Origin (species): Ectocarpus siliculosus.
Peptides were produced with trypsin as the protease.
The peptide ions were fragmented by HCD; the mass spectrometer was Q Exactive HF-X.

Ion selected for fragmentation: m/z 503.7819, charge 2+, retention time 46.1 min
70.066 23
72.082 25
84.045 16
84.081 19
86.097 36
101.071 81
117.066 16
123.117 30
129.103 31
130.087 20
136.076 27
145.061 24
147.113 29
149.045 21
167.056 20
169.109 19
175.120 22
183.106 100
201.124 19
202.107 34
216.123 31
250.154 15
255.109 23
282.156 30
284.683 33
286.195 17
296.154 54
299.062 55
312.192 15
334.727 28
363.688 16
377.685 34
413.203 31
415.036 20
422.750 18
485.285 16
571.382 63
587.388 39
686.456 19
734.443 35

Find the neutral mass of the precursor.
1005.549 Da, which is the difference m/z − 1.00728 multiplied by 2.

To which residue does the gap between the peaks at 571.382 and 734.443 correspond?
Observed 163.061, residue mass 163.063, matched to tyrosine (Y).

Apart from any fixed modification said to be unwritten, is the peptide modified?
No.

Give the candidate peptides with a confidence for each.
GSQYPTLLK (near certain, 99%)

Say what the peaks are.
147.113  y1
571.382  y5
286.195  y5²⁺
734.443  y6
145.061  b2
129.103  y1-H2O
130.087  y1-NH3
422.750  y7-H2O²⁺
255.109  b3-H2O
117.066  a2
312.192  int PTL
70.066  P immonium
84.045  Q-NH3 immonium
84.081  K-NH3 immonium
86.097  L/I immonium
101.071  Q immonium
136.076  Y immonium

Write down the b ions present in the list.
b2.

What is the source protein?
Uncharacterized protein (Esi_0062_0090, D8LR53), residues 105 to 113.

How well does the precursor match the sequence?
The deviation from the calculated m/z of 503.7820 is -0.2 ppm.